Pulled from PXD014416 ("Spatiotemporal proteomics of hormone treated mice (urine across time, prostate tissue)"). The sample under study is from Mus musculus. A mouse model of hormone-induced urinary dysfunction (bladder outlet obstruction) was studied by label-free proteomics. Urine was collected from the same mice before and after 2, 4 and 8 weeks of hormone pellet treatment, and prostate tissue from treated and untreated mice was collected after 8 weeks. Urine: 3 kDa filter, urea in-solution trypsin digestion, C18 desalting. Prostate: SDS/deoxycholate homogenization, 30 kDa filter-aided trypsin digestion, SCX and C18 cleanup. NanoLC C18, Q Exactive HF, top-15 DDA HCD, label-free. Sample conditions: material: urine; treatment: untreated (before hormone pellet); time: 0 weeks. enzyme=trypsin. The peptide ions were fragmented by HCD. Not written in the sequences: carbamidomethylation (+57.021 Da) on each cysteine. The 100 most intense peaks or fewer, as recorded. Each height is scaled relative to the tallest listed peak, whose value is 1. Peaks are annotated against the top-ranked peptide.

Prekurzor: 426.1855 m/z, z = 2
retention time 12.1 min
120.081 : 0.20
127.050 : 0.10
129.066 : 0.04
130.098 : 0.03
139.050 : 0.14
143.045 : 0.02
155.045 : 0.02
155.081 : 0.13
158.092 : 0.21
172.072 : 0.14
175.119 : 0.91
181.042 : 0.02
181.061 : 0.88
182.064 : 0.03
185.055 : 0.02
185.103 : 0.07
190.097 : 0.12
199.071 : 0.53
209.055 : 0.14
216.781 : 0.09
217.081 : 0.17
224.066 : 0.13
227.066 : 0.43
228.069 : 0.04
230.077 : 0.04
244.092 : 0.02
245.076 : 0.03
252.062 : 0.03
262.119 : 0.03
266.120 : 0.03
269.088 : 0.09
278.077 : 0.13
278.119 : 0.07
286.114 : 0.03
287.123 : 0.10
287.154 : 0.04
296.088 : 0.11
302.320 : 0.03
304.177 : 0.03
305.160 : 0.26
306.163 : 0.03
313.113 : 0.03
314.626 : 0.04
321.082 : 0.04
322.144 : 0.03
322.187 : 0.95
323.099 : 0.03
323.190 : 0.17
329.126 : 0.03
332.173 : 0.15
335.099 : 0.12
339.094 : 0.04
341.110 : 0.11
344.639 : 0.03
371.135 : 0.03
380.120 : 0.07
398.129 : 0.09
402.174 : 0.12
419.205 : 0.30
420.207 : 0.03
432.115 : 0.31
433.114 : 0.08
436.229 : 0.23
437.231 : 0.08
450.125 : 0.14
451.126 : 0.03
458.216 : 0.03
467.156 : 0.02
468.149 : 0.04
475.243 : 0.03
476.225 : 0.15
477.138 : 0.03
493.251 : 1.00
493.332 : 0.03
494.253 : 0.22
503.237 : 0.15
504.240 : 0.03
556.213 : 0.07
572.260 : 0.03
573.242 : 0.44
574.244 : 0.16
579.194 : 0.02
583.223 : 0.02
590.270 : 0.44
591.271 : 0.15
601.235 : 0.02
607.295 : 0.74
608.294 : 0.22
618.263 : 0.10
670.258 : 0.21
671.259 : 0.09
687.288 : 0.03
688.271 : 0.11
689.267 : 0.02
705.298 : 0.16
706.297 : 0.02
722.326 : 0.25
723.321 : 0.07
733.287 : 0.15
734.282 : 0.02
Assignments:
y1 175.12
y2 322.19
y3 436.23
y4 493.25
y5 607.30
y6 722.33
b2 245.08
y1-NH3 158.09
y2-H2O 304.18
y2-NH3 305.16
y3-NH3 419.21
y4-H2O 475.24
y4-NH3 476.23
y5-NH3 590.27
y6-NH3 705.30
b2-H2O 227.07
b3-H2O 341.11
b4-H2O 398.13
a2 217.08
internal NG 172.07
internal DN 230.08
internal NF 262.12
internal NGN 286.11
F immonium 120.08
b2-H2O isotope 228.07
y2-NH3 isotope 306.16
y2 isotope 323.19
y3-NH3 isotope 420.21
y3 isotope 437.23
y4 isotope 494.25
y5-NH3 isotope 591.27
y5 isotope 608.29
y6-NH3 isotope 706.30
Top hit: EDNGNFR, almost certain, 99%
Modified residues: none
Matched intensity: 55%
Bond coverage: 6 of 6
Cleavage: one end was not made by the enzyme